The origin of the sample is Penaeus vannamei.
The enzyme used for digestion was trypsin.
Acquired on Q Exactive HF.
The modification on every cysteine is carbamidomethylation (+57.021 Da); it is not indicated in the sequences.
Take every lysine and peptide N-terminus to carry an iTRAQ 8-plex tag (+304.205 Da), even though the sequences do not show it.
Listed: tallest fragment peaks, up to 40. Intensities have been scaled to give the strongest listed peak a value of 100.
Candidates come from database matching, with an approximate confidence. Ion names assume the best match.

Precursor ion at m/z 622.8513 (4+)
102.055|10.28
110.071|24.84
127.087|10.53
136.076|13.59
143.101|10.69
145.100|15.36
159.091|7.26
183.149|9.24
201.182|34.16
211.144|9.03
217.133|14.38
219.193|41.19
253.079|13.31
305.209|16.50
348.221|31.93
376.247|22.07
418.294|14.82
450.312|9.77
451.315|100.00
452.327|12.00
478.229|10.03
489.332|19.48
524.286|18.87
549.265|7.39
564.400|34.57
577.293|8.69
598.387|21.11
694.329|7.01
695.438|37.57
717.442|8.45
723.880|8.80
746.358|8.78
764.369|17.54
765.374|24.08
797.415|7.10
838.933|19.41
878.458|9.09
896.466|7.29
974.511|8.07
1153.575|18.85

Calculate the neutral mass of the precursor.
Mass (neutral) 2487.376 Da, computed as (m/z − 1.00728) × 4.

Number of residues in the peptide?
It contains 17 residues.

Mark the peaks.
- y1, 451.315
- y2, 598.387
- y3, 695.438
- y3++, 348.221
- b1, 376.247
- b2, 489.332
- b8, 1153.575
- b8++, 577.293
- b11++, 723.880
- b12++, 797.415
- b13-H2O++, 838.933
- int(LP-CO), 183.149
- int(LP), 211.144
- imm. E, 102.055
- imm. H, 110.071

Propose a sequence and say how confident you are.
ALPDEEGHPPVFTVPFK
Reliability: very strong, 99%

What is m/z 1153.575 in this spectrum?
Ion b8 is the peak at m/z 1153.575: the first 8 residues (ALPDEEGH), charge 1+.